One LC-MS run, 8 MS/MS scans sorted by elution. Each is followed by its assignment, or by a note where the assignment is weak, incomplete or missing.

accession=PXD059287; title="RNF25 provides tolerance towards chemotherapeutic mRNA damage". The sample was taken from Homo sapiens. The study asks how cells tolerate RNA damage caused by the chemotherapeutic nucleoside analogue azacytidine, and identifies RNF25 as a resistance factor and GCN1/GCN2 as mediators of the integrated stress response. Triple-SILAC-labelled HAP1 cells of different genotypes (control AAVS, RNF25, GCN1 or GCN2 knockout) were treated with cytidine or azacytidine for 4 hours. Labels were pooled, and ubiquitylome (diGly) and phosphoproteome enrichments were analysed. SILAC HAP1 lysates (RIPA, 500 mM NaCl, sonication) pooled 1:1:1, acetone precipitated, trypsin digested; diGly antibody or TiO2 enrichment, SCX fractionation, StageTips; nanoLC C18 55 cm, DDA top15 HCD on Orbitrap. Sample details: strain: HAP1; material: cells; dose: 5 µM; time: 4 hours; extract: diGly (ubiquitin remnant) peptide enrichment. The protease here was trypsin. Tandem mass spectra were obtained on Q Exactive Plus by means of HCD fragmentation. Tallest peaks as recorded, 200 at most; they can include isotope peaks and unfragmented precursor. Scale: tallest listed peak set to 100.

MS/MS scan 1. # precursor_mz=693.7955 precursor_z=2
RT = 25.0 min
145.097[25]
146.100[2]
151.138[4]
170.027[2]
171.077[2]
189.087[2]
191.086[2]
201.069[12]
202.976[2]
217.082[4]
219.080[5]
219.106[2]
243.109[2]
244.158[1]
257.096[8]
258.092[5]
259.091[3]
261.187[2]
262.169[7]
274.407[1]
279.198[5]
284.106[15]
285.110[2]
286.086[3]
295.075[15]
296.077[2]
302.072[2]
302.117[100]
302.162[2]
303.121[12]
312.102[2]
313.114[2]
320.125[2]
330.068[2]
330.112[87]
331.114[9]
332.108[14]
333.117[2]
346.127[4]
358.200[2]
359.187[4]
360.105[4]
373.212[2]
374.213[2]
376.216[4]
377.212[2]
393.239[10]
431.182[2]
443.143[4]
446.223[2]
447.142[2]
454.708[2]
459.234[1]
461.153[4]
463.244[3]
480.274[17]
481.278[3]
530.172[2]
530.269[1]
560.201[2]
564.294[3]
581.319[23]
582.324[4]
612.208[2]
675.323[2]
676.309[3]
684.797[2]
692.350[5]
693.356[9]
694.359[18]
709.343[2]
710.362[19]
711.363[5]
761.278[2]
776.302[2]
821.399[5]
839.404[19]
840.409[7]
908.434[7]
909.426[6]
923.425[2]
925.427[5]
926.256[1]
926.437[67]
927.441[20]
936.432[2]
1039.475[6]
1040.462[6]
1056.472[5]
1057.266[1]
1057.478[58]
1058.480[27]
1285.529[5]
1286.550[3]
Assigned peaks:
y1	151.138
y2	279.198
y3	393.239
y4	480.274
y5	581.319
y6	710.362
y7	839.404
y8	926.437
y9	1057.478
y10	1285.529
b2	330.112
b3	461.153
y2-H2O	261.187
y2-NH3	262.169
y3-NH3	376.216
y4-NH3	463.244
y5-NH3	564.294
y7-H2O	821.399
y8-H2O	908.434
y9-H2O	1039.475
b2-H2O	312.102
b3-H2O	443.143
b4-H2O	530.172
a2	302.117
int. TS-H2O	171.077
int. TS	189.087
int. MS-CO	191.086
int. MS-H2O	201.069
int. SE	217.082
int. MS	219.080
int. NQ	243.109
int. EE	259.091
int. C[+125.0477]M-CO	332.108
int. SEE	346.127
int. C[+125.0477]M	360.105
a2+i	303.121
b2+i	331.114
y4+i	481.278
y5+i	582.324
y6+i	711.363
y7+i	840.409
y8+i	927.441
y9+i	1058.480
Leading candidate: TC[+125.0477]MSEETSNQK[+4.0251]
Assignment confidence: probable, 90%
Other possibilities: none

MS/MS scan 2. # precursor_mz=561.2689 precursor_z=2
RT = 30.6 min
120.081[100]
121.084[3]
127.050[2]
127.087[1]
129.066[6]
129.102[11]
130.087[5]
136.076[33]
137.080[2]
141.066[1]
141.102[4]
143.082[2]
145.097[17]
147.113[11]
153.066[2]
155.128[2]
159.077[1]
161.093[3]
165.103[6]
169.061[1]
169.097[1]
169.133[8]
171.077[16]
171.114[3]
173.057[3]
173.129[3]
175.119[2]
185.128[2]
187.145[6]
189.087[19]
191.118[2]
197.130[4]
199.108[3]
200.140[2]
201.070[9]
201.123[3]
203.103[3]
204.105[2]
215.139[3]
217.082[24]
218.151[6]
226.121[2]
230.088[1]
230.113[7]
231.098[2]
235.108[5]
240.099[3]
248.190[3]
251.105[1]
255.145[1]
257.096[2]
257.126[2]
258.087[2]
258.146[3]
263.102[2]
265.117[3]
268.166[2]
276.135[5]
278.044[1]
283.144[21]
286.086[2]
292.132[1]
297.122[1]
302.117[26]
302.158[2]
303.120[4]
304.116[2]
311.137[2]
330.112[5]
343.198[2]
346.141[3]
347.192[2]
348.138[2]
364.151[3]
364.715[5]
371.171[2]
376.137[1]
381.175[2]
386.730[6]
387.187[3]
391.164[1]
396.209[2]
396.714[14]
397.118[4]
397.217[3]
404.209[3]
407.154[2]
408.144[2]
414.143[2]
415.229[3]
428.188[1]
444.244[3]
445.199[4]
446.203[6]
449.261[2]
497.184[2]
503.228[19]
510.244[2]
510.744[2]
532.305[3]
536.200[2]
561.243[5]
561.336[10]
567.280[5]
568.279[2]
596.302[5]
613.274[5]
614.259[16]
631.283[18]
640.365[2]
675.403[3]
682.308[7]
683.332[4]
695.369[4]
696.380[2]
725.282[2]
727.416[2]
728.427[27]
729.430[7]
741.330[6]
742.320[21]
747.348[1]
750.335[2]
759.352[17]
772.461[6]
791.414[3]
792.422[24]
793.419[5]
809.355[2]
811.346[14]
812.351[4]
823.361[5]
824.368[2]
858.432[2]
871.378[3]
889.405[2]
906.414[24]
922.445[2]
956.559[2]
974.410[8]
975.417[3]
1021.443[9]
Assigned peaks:
y2	248.190
y5	449.261
y6	596.302
y7	695.369
y8	792.422
y8²⁺	396.714
b2	330.112
y6-CH4SO	532.305
y8-CH4SO	728.427
y8-CH4SO²⁺	364.715
a2	302.117
a2+i	303.120
y8²⁺+i	397.217
y8-CH4SO+i	729.430
y8+i	793.419
Leading candidate: TC[+125.0477]PVM[+15.9949]SGGPK[+4.0251]
Assignment confidence: possible, 55%
Other possibilities: none

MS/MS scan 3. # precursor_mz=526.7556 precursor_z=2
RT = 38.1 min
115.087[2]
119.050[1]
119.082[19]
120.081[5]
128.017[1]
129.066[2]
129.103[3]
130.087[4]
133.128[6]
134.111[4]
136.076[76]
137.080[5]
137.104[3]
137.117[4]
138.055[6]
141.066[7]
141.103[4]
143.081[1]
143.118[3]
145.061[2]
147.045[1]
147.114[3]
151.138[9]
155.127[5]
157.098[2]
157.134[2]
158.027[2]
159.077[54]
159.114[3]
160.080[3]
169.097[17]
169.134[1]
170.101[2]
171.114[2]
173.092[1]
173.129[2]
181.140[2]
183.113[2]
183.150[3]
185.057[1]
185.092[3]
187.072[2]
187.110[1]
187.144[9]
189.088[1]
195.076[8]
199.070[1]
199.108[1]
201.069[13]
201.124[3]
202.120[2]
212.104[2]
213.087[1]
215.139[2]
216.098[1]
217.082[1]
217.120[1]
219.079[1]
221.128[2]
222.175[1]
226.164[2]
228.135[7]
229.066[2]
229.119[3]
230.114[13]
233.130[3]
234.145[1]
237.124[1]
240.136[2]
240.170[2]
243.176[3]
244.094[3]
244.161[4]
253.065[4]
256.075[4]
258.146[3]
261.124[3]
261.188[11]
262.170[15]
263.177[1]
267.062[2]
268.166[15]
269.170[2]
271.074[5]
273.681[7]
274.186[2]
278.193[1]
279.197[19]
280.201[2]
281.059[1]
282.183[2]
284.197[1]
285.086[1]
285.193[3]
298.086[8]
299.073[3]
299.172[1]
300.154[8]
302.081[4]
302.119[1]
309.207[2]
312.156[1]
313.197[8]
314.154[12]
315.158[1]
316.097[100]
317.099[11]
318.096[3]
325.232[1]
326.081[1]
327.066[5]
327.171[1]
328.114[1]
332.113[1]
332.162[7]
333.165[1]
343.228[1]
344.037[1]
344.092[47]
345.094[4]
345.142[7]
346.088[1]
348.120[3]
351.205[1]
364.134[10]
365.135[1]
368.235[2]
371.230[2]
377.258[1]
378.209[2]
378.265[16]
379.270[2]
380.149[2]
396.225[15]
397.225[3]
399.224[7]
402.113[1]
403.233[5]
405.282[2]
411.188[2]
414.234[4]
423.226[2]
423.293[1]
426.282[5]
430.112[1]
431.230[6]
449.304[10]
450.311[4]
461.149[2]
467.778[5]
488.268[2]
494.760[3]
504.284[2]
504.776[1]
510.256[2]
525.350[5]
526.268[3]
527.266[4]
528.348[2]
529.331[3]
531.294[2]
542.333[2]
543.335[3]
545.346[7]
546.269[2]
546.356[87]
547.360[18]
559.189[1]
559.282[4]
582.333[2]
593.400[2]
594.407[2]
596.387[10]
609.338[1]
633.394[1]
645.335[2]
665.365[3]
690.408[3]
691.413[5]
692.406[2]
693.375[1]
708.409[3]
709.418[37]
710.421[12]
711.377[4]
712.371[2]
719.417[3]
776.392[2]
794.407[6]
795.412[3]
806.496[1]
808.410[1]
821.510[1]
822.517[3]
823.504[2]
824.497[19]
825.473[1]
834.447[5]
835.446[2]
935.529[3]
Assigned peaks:
y1	151.138
y2	279.197
y3	378.265
y4	449.304
y5	546.356
y5²⁺	273.681
y6	709.418
b2	344.092
y1-H2O	133.128
y1-NH3	134.111
y2-H2O	261.188
y2-NH3	262.170
y5-NH3	529.331
b2-H2O	326.081
a2	316.097
int. PA-CO	141.103
int. AV-CO	143.118
int. PA	169.097
int. AV	171.114
int. VQ	228.135
int. YP-CO	233.130
int. YP	261.124
int. PAV	268.166
int. AVQ	299.172
int. YPA	332.162
int. PAVQ	396.225
int. YPAV	431.230
immonium Y	136.076
immonium Y+i	137.080
int. PA+i	170.101
int. PAV+i	269.170
y5²⁺+i	274.186
y2+i	280.201
a2+i	317.099
int. YPA+i	333.165
b2+i	345.094
y3+i	379.270
int. PAVQ+i	397.225
y4+i	450.311
y5+i	547.360
y6+i	710.421
Leading candidate: DC[+125.0477]YPAVQK[+4.0251]
Assignment confidence: probable, 90%
Other possibilities: none

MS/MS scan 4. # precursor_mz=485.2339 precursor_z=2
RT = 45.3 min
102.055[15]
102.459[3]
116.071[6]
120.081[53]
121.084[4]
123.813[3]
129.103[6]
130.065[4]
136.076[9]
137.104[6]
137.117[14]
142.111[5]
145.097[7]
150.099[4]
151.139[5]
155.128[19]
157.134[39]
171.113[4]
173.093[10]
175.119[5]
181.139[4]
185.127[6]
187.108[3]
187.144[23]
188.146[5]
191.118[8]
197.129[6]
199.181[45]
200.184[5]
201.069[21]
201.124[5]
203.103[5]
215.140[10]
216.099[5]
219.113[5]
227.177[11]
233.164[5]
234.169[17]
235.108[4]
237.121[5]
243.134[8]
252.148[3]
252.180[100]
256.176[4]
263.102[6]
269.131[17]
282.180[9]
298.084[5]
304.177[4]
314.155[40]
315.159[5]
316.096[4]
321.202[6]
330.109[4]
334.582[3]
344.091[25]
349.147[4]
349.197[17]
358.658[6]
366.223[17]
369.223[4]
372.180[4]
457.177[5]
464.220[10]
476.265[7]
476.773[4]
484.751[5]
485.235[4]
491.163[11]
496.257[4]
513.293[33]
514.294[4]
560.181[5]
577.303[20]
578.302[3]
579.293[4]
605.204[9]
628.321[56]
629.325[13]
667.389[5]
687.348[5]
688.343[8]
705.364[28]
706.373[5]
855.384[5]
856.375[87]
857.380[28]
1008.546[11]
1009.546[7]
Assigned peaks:
y1	155.128
y2	252.180
y3	366.223
y4	513.293
y5	628.321
y6	856.375
b3	457.177
y1-H2O	137.117
y2-H2O	234.169
y3-NH3	349.197
a2	314.155
parent²⁺	485.235
int. DF-CO	235.108
int. DF	263.102
int. C[+125.0477]D-CO	316.096
int. C[+125.0477]D	344.091
int. C[+125.0477]DF	491.163
int. C[+125.0477]DFN	605.204
immonium F	120.081
immonium F+i	121.084
a2+i	315.159
y4+i	514.294
y5+i	629.325
y6+i	857.380
Leading candidate: LC[+125.0477]DFNPK[+8.0142]
Assignment confidence: probable, 90%
Other possibilities: none

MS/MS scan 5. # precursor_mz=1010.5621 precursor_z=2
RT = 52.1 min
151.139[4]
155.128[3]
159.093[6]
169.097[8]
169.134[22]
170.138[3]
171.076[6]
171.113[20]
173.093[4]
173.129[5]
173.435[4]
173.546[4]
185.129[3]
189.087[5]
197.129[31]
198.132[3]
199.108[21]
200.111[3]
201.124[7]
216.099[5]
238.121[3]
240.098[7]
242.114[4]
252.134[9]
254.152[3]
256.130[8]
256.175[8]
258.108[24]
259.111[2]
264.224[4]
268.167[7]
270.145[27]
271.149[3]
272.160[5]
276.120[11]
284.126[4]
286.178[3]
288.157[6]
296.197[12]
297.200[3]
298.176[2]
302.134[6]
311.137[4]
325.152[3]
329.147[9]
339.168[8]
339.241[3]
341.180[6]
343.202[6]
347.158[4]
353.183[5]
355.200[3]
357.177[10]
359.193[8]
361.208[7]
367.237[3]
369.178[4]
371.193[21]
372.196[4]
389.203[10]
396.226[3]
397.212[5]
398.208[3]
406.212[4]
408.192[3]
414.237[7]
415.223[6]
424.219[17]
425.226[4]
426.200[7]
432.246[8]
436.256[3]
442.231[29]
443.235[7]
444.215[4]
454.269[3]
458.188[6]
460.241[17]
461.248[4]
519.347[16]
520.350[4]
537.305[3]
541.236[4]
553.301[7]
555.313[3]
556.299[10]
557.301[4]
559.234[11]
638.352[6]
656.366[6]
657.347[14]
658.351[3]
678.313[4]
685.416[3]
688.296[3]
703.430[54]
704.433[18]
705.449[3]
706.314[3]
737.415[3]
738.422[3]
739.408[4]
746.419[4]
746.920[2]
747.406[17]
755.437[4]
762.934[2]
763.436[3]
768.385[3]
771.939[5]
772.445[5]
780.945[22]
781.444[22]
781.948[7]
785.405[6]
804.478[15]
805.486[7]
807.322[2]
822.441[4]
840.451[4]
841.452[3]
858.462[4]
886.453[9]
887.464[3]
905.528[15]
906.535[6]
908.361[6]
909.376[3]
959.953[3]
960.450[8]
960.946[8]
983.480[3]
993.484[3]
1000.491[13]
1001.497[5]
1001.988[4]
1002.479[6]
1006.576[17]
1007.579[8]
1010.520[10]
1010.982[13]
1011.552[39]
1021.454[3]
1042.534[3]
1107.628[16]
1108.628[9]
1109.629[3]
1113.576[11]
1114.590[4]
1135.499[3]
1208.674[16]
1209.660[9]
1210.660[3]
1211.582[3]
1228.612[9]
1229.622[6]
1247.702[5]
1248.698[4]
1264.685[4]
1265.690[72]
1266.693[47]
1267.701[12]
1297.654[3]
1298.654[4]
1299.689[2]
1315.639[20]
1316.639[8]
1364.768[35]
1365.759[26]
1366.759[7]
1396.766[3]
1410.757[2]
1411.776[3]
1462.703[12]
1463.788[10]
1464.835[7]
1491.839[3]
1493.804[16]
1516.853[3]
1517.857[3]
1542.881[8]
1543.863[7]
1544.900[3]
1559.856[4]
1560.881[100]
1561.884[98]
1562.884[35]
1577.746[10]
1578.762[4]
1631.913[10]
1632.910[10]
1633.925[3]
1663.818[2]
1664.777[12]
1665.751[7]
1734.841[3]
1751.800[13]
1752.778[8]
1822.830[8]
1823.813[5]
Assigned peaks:
y1	151.139
y2	264.224
y5	519.347
y7	703.430
y8	804.478
y9	905.528
y10	1006.576
y11	1107.628
y12	1208.674
y13	1265.690
y14	1364.768
y16	1560.881
y16²⁺	780.945
y17	1631.913
b2	189.087
b3	276.120
b4	389.203
b5	460.241
b7	656.366
b8	755.437
y7-H2O	685.416
y16-H2O	1542.881
y16-NH3	1543.863
y16-H2O²⁺	771.939
b2-H2O	171.076
b3-H2O	258.108
b4-H2O	371.193
b5-H2O	442.231
b7-H2O	638.352
b8-H2O	737.415
b14-H2O	1299.689
a4	361.208
a5	432.246
int. AP	169.097
int. PV-CO	169.134
int. TP-CO	171.113
int. SL-CO	173.129
int. LA	185.129
int. PV	197.129
int. TP	199.108
int. SL	201.124
int. PSA-H2O	238.121
int. SLA-H2O	254.152
int. PSA	256.130
int. APV	268.167
int. SSL-H2O	270.145
int. SLA	272.160
int. SSL	288.157
int. PVV	296.197
int. SSLA	359.193
int. APVV	367.237
int. PSPS	369.178
int. PVVGT	454.269
int. PSPSAI	553.301
int. PVVGTT	555.313
int. PV-CO+i	170.138
int. PV+i	198.132
int. TP+i	200.111
b3-H2O+i	259.111
int. SSL-H2O+i	271.149
int. PVV+i	297.200
b4-H2O+i	372.196
b5-H2O+i	443.235
b5+i	461.248
y5+i	520.350
y7+i	704.433
b8-H2O+i	738.422
y16-H2O²⁺+i	772.445
y16²⁺+i	781.444
y16²⁺+2i	781.948
y8+i	805.486
y9+i	906.535
y10+i	1007.579
y11+i	1108.628
y11+2i	1109.629
y13+i	1266.693
y13+2i	1267.701
y16+i	1561.884
y16+2i	1562.884
y17+i	1632.910
y17+2i	1633.925
Leading candidate: TSSLAPVVGTTTTTPSPSAIK(+4)
Assignment confidence: confident, 99%
Other possibilities: none

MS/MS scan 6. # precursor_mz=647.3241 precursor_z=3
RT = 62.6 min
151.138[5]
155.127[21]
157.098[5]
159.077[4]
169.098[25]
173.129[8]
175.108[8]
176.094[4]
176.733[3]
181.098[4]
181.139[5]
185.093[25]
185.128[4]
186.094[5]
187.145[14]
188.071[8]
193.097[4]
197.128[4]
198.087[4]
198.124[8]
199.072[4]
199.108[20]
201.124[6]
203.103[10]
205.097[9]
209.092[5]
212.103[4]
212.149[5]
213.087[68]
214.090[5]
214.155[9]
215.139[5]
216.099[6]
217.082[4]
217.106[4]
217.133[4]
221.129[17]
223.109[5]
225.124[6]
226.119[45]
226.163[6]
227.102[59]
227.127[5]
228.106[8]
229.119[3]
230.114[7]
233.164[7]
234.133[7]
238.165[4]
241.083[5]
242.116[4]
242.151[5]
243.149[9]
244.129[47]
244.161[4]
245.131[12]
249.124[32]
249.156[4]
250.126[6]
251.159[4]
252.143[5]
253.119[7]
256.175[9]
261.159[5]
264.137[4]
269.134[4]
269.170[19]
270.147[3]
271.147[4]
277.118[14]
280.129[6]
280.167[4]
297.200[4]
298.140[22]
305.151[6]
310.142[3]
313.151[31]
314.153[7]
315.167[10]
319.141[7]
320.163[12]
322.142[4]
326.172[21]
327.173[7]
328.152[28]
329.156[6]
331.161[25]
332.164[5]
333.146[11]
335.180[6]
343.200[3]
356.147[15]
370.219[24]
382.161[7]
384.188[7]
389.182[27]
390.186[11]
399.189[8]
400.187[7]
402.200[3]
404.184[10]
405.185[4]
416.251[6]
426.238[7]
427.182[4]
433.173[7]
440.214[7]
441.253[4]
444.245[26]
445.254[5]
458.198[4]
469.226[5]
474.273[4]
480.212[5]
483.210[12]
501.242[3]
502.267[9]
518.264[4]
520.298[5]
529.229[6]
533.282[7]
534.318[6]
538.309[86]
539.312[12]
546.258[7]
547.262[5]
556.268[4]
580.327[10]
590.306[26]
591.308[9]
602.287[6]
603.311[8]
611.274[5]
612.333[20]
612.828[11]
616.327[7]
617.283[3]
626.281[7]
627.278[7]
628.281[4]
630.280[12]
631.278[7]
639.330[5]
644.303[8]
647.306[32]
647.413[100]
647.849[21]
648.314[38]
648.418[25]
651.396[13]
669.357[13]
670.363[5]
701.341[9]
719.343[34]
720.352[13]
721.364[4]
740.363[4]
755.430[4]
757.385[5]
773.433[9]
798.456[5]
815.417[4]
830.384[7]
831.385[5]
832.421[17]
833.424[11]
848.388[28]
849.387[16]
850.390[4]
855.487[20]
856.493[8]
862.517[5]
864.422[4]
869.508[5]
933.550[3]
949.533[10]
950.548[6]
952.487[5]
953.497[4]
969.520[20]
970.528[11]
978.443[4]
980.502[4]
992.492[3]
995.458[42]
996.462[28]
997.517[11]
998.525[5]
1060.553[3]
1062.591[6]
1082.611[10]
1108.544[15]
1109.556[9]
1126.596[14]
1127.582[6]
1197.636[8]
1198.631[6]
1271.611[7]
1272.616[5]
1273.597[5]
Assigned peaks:
y1	155.127
y2	269.170
y3	370.219
y4	533.282
y5	590.306
y6	719.343
y7	848.388
y8	995.458
y9	1108.544
y10	1271.611
b2	203.103
b3	331.161
b4	444.245
b6	669.357
b7	832.421
y2-H2O	251.159
y2-NH3	252.143
y6-H2O	701.341
y7-H2O	830.384
y9-NH3²⁺	546.258
b2-H2O	185.093
b3-H2O	313.151
b4-H2O	426.238
a2	175.108
a4	416.251
int. GYT	322.142
int. TQI	343.200
int. PQY	389.182
int. IPQY	502.267
b2-H2O+i	186.094
b3-H2O+i	314.153
b3+i	332.164
int. PQY+i	390.186
y5+i	591.308
b6+i	670.363
y6+i	720.352
y7-H2O+i	831.385
b7+i	833.424
y7+i	849.387
y7+2i	850.390
y8+i	996.462
y9+i	1109.556
y10+i	1272.616
Leading candidate: TTQIPQYLFEEGYTNK(+8)
Assignment confidence: confident, 99%
Other possibilities: none

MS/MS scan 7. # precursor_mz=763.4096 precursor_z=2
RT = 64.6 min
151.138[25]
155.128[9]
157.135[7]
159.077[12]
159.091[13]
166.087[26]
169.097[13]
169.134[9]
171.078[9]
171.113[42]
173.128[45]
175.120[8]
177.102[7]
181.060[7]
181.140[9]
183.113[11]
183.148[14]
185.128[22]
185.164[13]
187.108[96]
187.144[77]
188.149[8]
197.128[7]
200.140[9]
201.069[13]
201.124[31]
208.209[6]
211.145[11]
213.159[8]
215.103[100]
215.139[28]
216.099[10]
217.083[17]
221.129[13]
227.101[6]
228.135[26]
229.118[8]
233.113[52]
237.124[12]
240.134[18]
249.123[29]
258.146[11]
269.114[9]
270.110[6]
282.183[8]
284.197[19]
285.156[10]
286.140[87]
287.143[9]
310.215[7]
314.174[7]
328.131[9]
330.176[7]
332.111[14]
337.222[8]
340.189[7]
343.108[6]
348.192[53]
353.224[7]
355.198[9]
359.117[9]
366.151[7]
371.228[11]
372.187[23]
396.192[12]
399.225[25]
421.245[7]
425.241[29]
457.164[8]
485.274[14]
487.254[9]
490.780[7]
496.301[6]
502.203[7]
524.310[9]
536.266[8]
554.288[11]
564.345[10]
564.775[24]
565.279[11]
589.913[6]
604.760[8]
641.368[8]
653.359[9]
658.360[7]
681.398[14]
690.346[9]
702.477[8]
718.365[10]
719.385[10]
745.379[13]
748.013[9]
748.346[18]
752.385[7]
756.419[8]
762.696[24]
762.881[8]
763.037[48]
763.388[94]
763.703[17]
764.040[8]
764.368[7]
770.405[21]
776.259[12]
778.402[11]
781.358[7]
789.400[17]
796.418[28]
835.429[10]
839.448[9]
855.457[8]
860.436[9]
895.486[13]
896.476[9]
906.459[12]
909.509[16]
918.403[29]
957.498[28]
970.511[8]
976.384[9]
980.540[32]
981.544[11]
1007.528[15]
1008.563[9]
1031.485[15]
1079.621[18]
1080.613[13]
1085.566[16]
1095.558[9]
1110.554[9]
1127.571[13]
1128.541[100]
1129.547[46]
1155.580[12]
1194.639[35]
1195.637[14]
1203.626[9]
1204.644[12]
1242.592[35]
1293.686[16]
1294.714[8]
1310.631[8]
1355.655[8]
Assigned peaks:
y2	233.113
y7	756.419
b2	215.103
b3	286.140
b4	399.225
b5	641.368
b6	770.405
b8	980.540
b8²⁺	490.780
b9	1079.621
b10	1194.639
y3-H2O	314.174
a2	187.108
a3	258.146
a4	371.228
int. VAI	284.197
int. PLV	310.215
int. EPL	340.189
int. PLVD	425.241
int. IK(gg)E	485.274
int. PLVDV	524.310
b3+i	287.143
b8+i	981.544
b10+i	1195.637
Leading candidate: DVAIK(gg)EPLVDVVD
Assignment confidence: confident, 99%
Other possibilities: none

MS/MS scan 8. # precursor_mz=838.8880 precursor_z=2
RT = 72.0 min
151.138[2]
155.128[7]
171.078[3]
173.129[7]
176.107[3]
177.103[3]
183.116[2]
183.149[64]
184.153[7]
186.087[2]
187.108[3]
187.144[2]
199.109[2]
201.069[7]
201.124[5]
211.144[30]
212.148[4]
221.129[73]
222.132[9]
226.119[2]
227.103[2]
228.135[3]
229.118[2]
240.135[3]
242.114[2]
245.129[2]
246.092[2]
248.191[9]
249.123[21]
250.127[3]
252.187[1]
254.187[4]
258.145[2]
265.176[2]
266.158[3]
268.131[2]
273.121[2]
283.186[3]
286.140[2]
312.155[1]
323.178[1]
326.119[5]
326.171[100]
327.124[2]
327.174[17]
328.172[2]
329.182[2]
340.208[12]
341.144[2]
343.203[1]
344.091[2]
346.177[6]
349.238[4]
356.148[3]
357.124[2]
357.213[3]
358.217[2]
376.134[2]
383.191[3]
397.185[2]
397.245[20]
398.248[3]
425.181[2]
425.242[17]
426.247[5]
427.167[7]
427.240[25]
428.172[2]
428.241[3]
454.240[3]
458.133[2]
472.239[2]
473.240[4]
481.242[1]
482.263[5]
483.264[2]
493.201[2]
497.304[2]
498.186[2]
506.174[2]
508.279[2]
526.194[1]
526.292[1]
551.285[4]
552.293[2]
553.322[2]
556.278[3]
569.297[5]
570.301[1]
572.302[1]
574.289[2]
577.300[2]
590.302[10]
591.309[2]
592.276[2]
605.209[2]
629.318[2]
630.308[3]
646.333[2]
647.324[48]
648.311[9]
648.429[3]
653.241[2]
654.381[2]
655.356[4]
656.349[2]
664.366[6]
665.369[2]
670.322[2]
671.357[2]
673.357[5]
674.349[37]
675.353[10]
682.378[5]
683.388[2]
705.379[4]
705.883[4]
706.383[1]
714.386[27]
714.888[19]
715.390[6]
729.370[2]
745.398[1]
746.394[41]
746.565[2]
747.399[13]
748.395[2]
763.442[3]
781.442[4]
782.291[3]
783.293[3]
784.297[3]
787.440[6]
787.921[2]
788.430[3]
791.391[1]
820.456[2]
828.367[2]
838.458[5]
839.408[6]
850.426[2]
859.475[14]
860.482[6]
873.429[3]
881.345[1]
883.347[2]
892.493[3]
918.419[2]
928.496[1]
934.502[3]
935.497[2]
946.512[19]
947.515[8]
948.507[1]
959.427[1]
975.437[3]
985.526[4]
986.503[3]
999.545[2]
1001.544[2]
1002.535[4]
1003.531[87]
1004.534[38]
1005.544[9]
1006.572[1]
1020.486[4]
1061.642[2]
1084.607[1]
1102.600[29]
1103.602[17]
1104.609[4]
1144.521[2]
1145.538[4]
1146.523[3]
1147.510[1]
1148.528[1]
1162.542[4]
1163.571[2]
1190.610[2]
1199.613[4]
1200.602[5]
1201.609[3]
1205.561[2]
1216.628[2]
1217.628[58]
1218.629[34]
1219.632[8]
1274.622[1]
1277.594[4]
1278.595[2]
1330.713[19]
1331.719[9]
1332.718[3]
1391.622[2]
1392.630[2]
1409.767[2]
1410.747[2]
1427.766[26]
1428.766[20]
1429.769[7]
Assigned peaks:
y1	151.138
y2	248.191
y3	349.238
y4	577.300
y5	674.349
y6	787.440
y7	934.502
y9	1277.594
y10	1391.622
b3	286.140
y8-NH3	1145.538
b3-H2O	268.131
b5-NH3	498.186
a3	258.145
y5+i	675.353
y7+i	935.497
y9+i	1278.595
y10+i	1392.630
Leading candidate: GDLNDC[+125.0477]FIPC[+125.0477]TPK[+4.0251]
Assignment confidence: probable, 90%
Other possibilities: none